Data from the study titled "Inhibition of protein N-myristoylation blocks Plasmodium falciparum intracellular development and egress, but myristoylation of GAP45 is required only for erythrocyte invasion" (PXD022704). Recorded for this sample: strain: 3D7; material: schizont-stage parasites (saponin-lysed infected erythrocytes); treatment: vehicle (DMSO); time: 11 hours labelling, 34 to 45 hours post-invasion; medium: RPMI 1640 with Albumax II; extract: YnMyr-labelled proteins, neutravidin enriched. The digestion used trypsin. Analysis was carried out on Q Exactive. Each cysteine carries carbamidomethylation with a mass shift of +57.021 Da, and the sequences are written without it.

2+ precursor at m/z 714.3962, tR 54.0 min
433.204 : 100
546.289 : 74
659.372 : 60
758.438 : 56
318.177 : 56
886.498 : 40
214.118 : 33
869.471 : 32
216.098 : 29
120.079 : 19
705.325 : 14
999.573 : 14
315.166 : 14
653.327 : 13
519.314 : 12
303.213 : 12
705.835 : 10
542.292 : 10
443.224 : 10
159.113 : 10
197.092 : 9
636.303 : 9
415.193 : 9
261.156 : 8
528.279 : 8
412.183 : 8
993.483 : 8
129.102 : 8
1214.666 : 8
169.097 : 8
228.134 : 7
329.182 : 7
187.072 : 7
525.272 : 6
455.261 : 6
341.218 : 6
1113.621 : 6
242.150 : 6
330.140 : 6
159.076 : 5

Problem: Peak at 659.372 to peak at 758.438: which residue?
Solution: The gap is 99.066, which matches valine (V), residue mass 99.068.

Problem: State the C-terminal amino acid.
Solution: Residue: lysine (K).

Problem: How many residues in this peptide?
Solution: Residues: 14.

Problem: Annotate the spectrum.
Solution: y3 at 261.156, y4 at 318.177, y5 at 433.204, y6 at 546.289, y7 at 659.372, y8 at 758.438, y9 at 886.498, y10 at 999.573, y11 at 1113.621, y12 at 1214.666, b2 at 214.118, b3 at 315.166, b5 at 542.292, y1-H2O at 129.102, y9-NH3 at 869.471, b2-NH3 at 197.092, b4-NH3 at 412.183, b5-NH3 at 525.272, b6-NH3 at 653.327, internal NT at 216.098, internal NL at 228.134, internal LQ at 242.150, internal TNL at 329.182, internal NTN at 330.140, internal LQV at 341.218, internal NTNL at 443.224, internal NLQV at 455.261

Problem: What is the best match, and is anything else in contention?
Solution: VNTNLQVILN(deam)GGGK
Probability correct: 99%

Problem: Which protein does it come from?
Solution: Acyl-CoA synthetase (PF3D7_0731600, Q8I6Z1), residues 443 to 456.

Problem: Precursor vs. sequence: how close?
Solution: The error is -0.1 ppm, given a calculated m/z of 714.3963.

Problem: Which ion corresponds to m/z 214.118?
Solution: m/z 214.118 is assigned as b2, that is, the first 2 residues (VN), charge 1+.